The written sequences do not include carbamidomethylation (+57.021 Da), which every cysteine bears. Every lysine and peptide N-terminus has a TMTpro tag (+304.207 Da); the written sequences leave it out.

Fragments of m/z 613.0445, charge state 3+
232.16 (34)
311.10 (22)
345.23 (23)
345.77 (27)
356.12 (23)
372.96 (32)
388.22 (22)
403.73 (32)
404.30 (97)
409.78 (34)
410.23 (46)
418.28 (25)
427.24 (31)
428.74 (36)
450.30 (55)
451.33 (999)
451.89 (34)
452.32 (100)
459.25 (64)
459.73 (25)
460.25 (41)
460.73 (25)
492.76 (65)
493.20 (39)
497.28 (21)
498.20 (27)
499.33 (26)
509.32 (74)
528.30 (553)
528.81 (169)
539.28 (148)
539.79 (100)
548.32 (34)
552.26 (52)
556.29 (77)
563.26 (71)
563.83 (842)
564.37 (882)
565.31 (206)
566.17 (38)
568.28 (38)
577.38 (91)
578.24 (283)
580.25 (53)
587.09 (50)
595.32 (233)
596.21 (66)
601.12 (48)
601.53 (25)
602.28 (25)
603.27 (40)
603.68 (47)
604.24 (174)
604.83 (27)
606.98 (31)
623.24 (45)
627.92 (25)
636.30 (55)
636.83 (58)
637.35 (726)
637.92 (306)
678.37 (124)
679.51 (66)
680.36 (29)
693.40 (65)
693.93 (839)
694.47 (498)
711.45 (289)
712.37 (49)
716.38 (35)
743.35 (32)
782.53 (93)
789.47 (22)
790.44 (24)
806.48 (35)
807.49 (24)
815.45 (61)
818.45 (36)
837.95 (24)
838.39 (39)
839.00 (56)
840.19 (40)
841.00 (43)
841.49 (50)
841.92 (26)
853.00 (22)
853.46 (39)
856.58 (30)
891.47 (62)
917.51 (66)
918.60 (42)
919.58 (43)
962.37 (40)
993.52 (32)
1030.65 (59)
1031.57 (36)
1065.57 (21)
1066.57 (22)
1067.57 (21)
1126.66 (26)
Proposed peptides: {"VGPGQLQAAFLK": "99%"}
Modifications: only the fixed ones
Mass error: -0.1 ppm
Matched intensity: 53%
Bonds covered: 8 of 11
Peak identities: y_1 (451.33); y_2 (564.37); b_9++ (563.83); b_11++ (693.93); b_10++ (637.35); b_8++ (528.30); y_3 (711.45); y_2 isotope (565.31); b_1 (404.30); y_4 (782.53); y_3 isotope (712.37); y_5 (853.46); b_5 (743.35); b_6 (856.58); b_9 (1126.66)

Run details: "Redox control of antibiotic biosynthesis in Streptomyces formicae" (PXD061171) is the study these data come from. Sample source (organism): Streptomyces formicae. Recorded for this sample: material: whole-cell biomass; medium: SFM agar; time: 5 days growth. Enzyme used for proteolysis: trypsin. Acquisition: CID on Orbitrap Eclipse. Fragment m/z values are accurate only to about 0.5.